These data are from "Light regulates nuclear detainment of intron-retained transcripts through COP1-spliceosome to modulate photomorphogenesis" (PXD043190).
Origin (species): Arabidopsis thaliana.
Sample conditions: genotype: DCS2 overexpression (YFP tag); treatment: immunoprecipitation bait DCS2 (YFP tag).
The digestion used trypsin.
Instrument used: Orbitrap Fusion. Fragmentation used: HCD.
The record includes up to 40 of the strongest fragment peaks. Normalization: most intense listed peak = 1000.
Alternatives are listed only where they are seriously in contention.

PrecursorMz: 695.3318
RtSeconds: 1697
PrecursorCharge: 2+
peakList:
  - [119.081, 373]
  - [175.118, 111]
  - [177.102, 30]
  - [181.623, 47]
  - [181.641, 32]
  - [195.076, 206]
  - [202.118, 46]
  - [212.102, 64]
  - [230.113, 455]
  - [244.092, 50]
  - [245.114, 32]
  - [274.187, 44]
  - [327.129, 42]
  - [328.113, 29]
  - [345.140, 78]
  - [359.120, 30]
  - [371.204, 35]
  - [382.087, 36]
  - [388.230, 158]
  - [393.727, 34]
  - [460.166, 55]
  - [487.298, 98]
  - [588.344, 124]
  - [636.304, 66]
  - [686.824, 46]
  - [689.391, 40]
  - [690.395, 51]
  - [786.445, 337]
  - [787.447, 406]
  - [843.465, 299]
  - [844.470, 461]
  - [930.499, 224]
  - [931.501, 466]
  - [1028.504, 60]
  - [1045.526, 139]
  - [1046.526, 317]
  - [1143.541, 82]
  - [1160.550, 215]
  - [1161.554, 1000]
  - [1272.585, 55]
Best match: TQDDSGPTTVNVR
How sure: 0.99
Other possibilities: none in contention
Modifications: none; Calculated monoisotopic mass: 1388.6532 Da; Precursor error: -3.0 ppm; Backbone bonds with an ion: 11 of 12; Residues the ladder does not order: T1-Q2
Fragment annotation: 230.113 = b2; 786.445 = y7; 843.465 = y8; 930.499 = y9; 1160.550 = y11; 388.230 = y3; 1045.526 = y10; 588.344 = y5; 175.118 = y1; 487.298 = y4; 345.140 = b3; 212.102 = b2-H2O; 1028.504 = y10-NH3; 460.166 = b4; 244.092 = int(QD); 686.824 = p-NH3 2+; 202.118 = a2; 274.187 = y2; 327.129 = b3-H2O; 689.391 = y6; 371.204 = y3-NH3; 393.727 = y7 2+; 359.120 = int(QDD); 328.113 = b3-NH3